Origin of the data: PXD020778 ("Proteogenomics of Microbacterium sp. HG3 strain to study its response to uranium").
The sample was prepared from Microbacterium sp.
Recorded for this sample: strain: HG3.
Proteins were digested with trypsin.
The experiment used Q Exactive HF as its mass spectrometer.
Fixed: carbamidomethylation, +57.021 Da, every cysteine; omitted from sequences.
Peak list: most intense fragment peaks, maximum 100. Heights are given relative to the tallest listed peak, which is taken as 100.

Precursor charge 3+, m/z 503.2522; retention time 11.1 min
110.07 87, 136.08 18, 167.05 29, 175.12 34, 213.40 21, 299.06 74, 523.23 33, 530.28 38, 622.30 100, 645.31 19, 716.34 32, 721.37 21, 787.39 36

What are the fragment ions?
  175.12 y(1) +R
  530.28 y(4) +AHF
  645.31 y(5) +D
  716.34 y(6) +A
  787.39 y(7) +A
  523.23 b(5)
  622.30 b(6) +V
  721.37 b(7) +V
  110.07 Imm-H

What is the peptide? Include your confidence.
HEQGAVVAADAHFR
ID confidence: near certain, 99%

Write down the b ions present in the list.
b5, b6 and b7.

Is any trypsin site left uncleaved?
None present.

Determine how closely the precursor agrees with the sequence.
Calc. m/z 503.2515, error +1.3 ppm.

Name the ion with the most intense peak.
The signal at m/z 622.30 is annotated b(6): the first 6 residues (HEQGAV), charge 1+.